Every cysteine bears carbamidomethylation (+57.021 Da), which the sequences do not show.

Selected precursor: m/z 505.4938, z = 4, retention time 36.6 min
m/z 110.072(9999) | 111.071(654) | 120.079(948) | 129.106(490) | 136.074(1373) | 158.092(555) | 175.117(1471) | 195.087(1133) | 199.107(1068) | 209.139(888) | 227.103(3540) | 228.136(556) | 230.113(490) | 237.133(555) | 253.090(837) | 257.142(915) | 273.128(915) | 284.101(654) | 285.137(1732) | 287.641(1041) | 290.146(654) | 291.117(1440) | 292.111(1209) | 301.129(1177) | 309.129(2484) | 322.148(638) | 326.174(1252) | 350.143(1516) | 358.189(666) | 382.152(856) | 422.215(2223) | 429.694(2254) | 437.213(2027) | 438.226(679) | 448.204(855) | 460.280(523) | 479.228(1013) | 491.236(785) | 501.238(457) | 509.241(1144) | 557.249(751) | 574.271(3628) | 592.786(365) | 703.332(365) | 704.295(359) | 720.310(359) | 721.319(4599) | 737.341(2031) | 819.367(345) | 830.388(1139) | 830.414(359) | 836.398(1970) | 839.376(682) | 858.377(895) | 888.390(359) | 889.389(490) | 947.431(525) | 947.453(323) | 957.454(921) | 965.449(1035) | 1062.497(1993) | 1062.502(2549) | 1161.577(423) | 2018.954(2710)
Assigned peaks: 175.117 -> y1; 290.146 -> y2; 437.213 -> y3; 574.271 -> y4; 287.641 -> y4++; 737.341 -> y5; 836.398 -> y6; 965.449 -> y7; 1062.502 -> y8; 1161.577 -> y9; 195.087 -> b2; 309.129 -> b3; 422.215 -> b4; 509.241 -> b5; 721.319 -> b7; 858.377 -> b8; 429.694 -> b8++; 957.454 -> b9; 479.228 -> b9++; 158.092 -> y1-NH3; 557.249 -> y4-NH3; 720.310 -> y5-NH3; 819.367 -> y6-NH3; 947.431 -> y7-H2O; 291.117 -> b3-H2O; 491.236 -> b5-H2O; 704.295 -> b7-NH3; 830.388 -> a8; 501.238 -> parent-NH3++++; 199.107 -> int(PE-CO); 209.139 -> int(HV-CO); 227.103 -> int(PE); 237.133 -> int(HV); 253.090 -> int(DH); 301.129 -> int(YH); 350.143 -> int(PDH); 110.072 -> immonium H; 120.079 -> immonium F; 136.074 -> immonium Y
Top hit: HGNLSPDHVPEVYHFDR
Chance of being right: 99%
Modifications: none | Calculated mass: 2017.9395 Da | Matched intensity: 75% | Cleavages seen: 14 of 16 | Source protein: Methylthioribose kinase (MTK, Q9C6D2) | Protein positions: 93-109 | Measured neutral mass: 2017.946 Da | Stretches of unproven order: H1-G2, P6-D7

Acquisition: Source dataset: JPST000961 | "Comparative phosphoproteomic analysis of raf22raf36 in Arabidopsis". Derived from Arabidopsis thaliana. Digestion was done with trypsin. Instrument = TripleTOF 5600.